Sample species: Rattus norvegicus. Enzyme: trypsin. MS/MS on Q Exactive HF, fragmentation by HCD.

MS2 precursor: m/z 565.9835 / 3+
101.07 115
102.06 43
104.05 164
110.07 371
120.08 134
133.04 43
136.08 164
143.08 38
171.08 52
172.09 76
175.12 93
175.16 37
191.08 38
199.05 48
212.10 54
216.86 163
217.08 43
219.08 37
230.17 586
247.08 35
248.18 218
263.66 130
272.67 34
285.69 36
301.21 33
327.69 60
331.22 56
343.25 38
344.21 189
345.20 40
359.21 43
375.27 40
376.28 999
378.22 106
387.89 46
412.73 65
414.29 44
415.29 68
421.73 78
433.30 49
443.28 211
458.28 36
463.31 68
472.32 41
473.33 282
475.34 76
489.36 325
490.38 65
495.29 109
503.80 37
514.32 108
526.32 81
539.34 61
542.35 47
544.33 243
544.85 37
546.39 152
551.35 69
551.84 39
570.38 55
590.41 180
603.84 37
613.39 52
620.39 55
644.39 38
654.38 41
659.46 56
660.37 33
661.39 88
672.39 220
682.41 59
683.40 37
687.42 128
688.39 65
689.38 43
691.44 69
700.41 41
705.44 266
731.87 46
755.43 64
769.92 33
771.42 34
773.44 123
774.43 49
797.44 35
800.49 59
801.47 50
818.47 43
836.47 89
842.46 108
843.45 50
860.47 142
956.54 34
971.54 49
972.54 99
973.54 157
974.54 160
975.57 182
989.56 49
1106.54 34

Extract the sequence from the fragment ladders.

The 3+ precursor ion, m/z 565.9835, has neutral mass 1694.929 Da.

The y-ion series, read from the C-terminus, with a start of 19.018 (water plus a proton):
y1 376.28: +357.26 = K(+229.16)
y2 489.36: +113.08 = L/I
y3 590.41: +101.05 = T
y4 705.44: +115.03 = D
y5 836.47: +131.03 = M
How far from the last y ion to MH+? 859.47 = a gap, left open

Stepping through the b ions from the N-terminus, beginning from a proton (1.007):
b1 344.21: +343.20 = N with the terminal +229.16
b2 443.28: +99.07 = V
b3 544.33: +101.05 = T
b4 672.39: +128.06 = Q
b5 773.44: +101.05 = T
b6 860.47: +87.03 = S
b8 1106.54: +246.07 = possibly D + M
Taking water and the last b ion from MH+ leaves 571.39 = a gap, left open

The peptide in the match is [TMT6plex]-NVTQTSMDTLK[TMT6plex], at 1694.928 Da by calculation. The ladders do not distinguish L from I.

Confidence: 0.99
Labelled peaks:
immonium Q 101.07
immonium M 104.05
tag ion 230.17
b1 344.21
y1 376.28
a2 415.29
b2 443.28
y2 489.36
b3-H2O 526.32
b3 544.33
y3 590.41
a4 644.39
b4-H2O 654.38
b4 672.39
y4-H2O 687.42
y4 705.44
b5-H2O 755.43
b5 773.44
y5-H2O 818.47
y5 836.47
b6-H2O 842.46
b6 860.47
b8 1106.54